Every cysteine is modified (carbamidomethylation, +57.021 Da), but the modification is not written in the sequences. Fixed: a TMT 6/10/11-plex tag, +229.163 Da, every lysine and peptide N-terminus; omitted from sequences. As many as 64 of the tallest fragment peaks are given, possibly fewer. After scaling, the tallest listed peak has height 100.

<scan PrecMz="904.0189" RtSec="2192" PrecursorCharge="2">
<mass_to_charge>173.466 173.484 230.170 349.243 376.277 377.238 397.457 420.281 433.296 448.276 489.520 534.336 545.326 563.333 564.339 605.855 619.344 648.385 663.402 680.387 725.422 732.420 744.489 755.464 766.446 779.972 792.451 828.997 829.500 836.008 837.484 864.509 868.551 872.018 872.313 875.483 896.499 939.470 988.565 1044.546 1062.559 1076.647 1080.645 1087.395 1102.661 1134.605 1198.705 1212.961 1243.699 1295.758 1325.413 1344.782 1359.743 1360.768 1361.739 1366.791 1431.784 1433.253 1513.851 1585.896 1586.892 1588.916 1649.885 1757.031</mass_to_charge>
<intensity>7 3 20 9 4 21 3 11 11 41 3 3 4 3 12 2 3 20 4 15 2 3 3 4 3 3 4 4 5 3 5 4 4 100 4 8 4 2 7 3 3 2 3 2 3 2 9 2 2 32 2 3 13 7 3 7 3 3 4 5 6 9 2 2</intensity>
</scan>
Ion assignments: y1 at 376.277; y2 at 433.296; y3 at 564.339; y4 at 663.402; y5 at 792.451; y6 at 939.470; y10 at 1359.743; y10^2 at 680.387; b1 at 377.238; b2 at 448.276; b3 at 545.326; b5 at 755.464; b6 at 868.551; b9 at 1243.699; b11 at 1431.784; y6-CH4SO at 875.483; y7-CH4SO at 988.565; y9-CH4SO at 1198.705; y10-CH4SO at 1295.758; y10-CH4SO^2 at 648.385; y11-CH4SO at 1366.791; a1 at 349.243; a2 at 420.281; precursor-CH4SO^2 at 872.018; cleaved tag at 230.170
Hits:
* FAPPLLM[+15.9949]EVMGK: 99%
Formula: C78[13C]8H141N15[15N]2O20S2
Theoretical neutral mass: 1806.0189 Da
Bonds covered: 10 of 11
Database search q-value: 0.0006
Protein match: Choline transporter-like protein (CHLRE_01g021500v5, A0A2K3E635)
Residues: 779-790

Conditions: This sample is of Chlamydomonas reinhardtii origin. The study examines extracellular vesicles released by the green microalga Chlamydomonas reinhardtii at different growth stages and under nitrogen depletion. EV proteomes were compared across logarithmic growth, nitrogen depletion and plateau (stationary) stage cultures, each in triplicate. The proteins were cleaved with trypsin. The spectra come from Orbitrap Fusion, and fragmentation was by HCD.